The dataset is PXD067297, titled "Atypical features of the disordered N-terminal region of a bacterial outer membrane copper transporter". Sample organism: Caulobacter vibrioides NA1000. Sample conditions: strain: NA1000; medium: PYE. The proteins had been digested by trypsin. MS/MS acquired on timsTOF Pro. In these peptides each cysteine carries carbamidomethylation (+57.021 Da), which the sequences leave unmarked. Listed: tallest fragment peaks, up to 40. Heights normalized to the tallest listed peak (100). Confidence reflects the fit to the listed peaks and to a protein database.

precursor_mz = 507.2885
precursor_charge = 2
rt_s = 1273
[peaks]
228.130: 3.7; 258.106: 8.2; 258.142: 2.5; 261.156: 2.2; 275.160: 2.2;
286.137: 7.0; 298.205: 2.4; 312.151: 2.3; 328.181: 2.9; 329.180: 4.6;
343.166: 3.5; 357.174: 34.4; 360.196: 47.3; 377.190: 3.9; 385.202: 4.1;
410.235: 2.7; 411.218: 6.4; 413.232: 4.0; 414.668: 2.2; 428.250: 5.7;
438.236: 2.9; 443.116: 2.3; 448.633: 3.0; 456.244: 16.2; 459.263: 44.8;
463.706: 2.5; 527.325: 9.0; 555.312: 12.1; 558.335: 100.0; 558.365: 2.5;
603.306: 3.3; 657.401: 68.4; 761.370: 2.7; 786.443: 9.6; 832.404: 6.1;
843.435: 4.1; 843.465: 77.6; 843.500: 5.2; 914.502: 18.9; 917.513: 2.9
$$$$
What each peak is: y4 (360.196) | y5 (459.263) | y6 (558.335) | y7 (657.401) | y8 (786.443) | y9 (843.465) | y10 (914.502) | b3 (228.130) | b4 (357.174) | b5 (456.244) | b6 (555.312) | y9-H2O++ (413.232) | b5-H2O (438.236) | a4 (329.180) | a5 (428.250) | internal AGE (258.106) | internal GEV (286.137)
Possible peptides:
  VAGEVVVGAGR [near certain]
Theoretical neutral mass: 1012.5665 Da
Bond coverage: 7 of 10
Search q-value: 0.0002
Protein's organism: Caulobacter vibrioides
Neutral mass: 1012.562 Da
Termini: one end was not made by the enzyme